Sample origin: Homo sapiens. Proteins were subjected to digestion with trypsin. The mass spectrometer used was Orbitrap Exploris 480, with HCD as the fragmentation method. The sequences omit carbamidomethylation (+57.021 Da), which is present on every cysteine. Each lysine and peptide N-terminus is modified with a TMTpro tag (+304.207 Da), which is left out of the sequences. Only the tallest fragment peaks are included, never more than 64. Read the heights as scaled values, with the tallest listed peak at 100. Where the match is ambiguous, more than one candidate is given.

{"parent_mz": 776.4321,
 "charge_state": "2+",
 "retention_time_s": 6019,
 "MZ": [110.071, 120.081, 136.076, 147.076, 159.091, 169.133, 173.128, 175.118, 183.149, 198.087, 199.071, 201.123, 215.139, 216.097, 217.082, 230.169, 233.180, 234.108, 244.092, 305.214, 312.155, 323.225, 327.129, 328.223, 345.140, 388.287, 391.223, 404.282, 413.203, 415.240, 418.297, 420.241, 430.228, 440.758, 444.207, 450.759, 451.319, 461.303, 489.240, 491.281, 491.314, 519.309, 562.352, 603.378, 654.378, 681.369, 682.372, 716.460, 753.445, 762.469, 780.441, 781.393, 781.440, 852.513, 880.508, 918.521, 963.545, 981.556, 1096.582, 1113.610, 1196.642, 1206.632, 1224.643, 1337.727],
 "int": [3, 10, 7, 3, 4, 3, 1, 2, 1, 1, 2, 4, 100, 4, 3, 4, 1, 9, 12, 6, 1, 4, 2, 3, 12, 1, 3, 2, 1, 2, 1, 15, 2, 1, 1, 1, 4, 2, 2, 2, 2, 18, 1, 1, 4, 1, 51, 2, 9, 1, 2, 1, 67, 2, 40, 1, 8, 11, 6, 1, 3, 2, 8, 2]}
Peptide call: DVYVVTDQIPV - 0.99
Modifications: only the fixed ones
Monoisotopic mass: 1550.8517 Da
Error: -1.3 ppm
Share of listed intensity explained: 83%
Cleavages seen: 9 of 10
Protein: Transmembrane glycoprotein NMB (GPNMB, Q14956)
Residues: 228-238
Termini: one end was not made by the enzyme
Stretches of unproven order: P10-V11
Fragment assignments:
136.076  imm Y
173.128  int. VT-CO
199.071  int. TD-H2O
201.123  int. VT
215.139  y2+
216.097  int. DQ-CO
217.082  int. TD
244.092  int. DQ
305.214  tag ion
327.129  int. TDQ-H2O
328.223  y3+
345.140  int. TDQ
420.241  b1+
444.207  int. VTDQ
491.314  a2+
519.309  b2+
654.378  a3+
682.372  b3+
753.445  a4+
781.440  b4+
852.513  a5+
880.508  b5+
963.545  b6-H2O+
981.556  b6+
1096.582  b7+
1196.642  a8+
1206.632  b8-H2O+
1224.643  b8+
1337.727  b9+